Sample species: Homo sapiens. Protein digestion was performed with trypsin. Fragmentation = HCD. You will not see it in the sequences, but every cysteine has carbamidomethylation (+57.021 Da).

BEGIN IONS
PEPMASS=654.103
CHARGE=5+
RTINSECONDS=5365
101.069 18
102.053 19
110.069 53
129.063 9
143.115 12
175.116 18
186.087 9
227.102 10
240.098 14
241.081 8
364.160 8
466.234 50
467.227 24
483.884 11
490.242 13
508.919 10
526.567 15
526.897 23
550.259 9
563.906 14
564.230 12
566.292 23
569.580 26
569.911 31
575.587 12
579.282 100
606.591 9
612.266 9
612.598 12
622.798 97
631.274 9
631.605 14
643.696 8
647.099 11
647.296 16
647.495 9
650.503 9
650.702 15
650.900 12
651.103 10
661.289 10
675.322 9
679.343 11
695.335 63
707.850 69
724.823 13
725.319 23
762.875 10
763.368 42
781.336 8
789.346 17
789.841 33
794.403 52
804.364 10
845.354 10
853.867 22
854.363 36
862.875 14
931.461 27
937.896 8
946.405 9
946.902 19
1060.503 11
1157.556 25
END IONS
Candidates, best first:
1. Q(+0.98)QLHGQEQGHHGQEEQGLSPEHVEVYER [weak]
2. QQ(+0.98)LHGQEQGHHGQEEQGLSPEHVEVYER [very weak]
3. QQLHGQ(+0.98)EQGHHGQEEQGLSPEHVEVYER [very weak]
Positional isomers that this scan does not fully resolve.
Neutral mass: 3265.479 Da
Peak identities, taking the likeliest candidate:
ion	m/z
immonium H	110.069
int GQ	186.087
int PE	227.102
b2-H2O	240.098
b2-NH3	241.081
int PEH	364.160
y7²⁺	466.234
y3	467.227
b4-H2O	490.242
y4	566.292
b15³⁺	575.587
y9²⁺	579.282
y10²⁺	622.798
precursor-H2O⁵⁺	650.503
precursor-NH3⁵⁺	650.702
precursor-NH3⁵⁺ iso1	650.900
precursor-NH3⁵⁺ iso2	651.103
b12-NH3²⁺	661.289
b6-H2O	675.322
y11²⁺	679.343
y5	695.335
y12²⁺	707.850
b13-H2O²⁺	724.823
b13-NH3²⁺	725.319
y13-H2O²⁺	762.875
y13-NH3²⁺	763.368
b14-H2O²⁺	789.346
b14-NH3²⁺	789.841
y6	794.403
b7-H2O	804.364
b15-H2O²⁺	853.867
b15-NH3²⁺	854.363
b15²⁺	862.875
y7	931.461
b17-H2O²⁺	946.405
b17-NH3²⁺	946.902
y8	1060.503
y9	1157.556